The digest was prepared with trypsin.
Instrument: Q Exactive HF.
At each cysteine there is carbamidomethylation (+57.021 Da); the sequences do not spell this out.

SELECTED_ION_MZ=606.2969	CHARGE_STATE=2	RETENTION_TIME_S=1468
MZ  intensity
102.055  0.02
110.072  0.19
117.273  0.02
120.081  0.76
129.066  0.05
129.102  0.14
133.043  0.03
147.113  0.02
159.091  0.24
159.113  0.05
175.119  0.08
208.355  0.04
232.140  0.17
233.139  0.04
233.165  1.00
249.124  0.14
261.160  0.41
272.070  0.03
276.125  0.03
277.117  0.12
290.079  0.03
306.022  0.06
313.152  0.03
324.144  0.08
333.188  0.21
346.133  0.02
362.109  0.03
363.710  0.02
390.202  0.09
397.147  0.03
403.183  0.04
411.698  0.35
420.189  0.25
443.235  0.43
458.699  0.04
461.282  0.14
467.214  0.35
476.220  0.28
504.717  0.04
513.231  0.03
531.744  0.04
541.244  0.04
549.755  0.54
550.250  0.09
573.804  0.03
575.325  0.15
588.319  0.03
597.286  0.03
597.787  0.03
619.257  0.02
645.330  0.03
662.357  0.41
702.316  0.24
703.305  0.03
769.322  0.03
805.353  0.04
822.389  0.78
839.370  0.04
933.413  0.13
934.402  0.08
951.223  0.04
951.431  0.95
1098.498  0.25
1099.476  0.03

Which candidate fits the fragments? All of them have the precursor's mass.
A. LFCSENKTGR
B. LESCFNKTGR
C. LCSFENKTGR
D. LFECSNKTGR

Option D.

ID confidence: secure, 99%
Annotated peaks: y1 at 175.119, y2 at 232.140, y3 at 333.188, y4 at 461.282, y5 at 575.325, y6 at 662.357, y7 at 822.389, y7^2 at 411.698, y8 at 951.431, y8^2 at 476.220, y9 at 1098.498, y9^2 at 549.755, b2 at 261.160, b3 at 390.202, y6-NH3 at 645.330, y7-NH3^2 at 403.183, y8-H2O at 933.413, y8-NH3 at 934.402, y8-H2O^2 at 467.214, y9-NH3^2 at 541.244, b5-H2O at 619.257, a2 at 233.165, precursor-H2O^2 at 597.286, precursor-NH3^2 at 597.787, internal FE-CO at 249.124, internal EC-H2O at 272.070, internal FE at 277.117, internal EC at 290.079, E immonium at 102.055, F immonium at 120.081, C(cam) immonium at 133.043